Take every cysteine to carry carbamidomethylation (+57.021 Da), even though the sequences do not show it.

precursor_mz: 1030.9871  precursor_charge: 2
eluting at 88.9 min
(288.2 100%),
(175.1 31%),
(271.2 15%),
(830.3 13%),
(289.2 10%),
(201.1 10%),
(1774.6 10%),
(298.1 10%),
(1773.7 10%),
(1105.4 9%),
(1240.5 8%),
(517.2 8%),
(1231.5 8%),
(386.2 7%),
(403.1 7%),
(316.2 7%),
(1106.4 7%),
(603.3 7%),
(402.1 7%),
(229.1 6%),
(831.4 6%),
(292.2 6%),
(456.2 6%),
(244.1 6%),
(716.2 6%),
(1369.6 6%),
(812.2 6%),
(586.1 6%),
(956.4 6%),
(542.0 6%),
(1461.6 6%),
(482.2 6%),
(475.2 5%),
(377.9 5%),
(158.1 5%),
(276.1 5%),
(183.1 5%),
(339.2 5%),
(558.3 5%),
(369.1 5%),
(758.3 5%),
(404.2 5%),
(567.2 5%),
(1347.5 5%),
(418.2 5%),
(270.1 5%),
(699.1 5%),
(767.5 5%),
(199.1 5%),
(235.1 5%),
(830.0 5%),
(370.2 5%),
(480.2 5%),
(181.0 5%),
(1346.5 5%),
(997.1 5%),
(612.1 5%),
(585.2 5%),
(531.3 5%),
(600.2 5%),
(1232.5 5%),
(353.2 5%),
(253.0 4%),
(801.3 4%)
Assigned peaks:
  158.1 y1-17
  175.1 y1
  183.1 b2-18
  201.1 b2
  270.1 y2-18
  271.2 y2-17
  288.2 y2
  298.1 b3-17
  386.2 y3-17
  403.1 y3
  600.2 b5
  812.2 b7-18
  830.3 b7
  831.4 b7 M+1
  956.4 y7
  1105.4 b9
  1106.4 b9 M+1
  1231.5 y9
  1232.5 y9 M+1
  1240.5 a10
  1346.5 y10
  1347.5 y10 M+1
  1461.6 y11
  1773.7 b14
  1774.6 b14 M+1
Leading candidate: LSNERDDFQYQYVDIR, probability 99%
Modifications: none | Theoretical neutral mass: 2059.9599 Da | Matched intensity: 58% | Bond coverage: 8 of 15 | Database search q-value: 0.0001 | Protein's organism: Escherichia coli | Neutral mass: 2059.960 Da | Order not fixed by the main ion series: L1-S2, N3-R5, F8-Q9, Y10-V13

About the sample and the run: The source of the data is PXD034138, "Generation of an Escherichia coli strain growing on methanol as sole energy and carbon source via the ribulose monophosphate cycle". Sample source (organism): Escherichia coli. The sample: material: cells. The peptides result from digestion with trypsin. Run on Orbitrap Fusion Lumos. MS2 resolution: low (0.5 m/z tolerance).